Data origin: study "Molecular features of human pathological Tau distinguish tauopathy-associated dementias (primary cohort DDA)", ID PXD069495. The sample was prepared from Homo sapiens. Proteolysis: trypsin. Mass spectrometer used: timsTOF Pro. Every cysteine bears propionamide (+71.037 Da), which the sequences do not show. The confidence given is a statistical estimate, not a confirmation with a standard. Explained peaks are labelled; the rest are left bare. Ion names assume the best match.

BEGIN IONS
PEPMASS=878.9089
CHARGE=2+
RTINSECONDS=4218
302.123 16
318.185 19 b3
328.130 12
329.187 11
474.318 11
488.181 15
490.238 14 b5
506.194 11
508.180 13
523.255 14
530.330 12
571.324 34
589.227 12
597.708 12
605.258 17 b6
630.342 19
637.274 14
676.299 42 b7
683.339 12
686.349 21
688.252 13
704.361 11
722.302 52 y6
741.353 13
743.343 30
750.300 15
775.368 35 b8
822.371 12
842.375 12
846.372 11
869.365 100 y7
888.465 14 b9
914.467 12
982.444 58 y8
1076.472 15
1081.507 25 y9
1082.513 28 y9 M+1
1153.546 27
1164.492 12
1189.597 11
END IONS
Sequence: VAFDGDAVLFSDESER
Match probability: 90%
Modifications: none
Chemical formula: C76H113N19O29
Monoisotopic mass: 1755.7952 Da
Mass error: +4.6 ppm
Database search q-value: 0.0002
Protein: Cytosolic 5'-nucleotidase 1A (NT5C1A, Q9BXI3)
Residues: 208-223
Species: Homo sapiens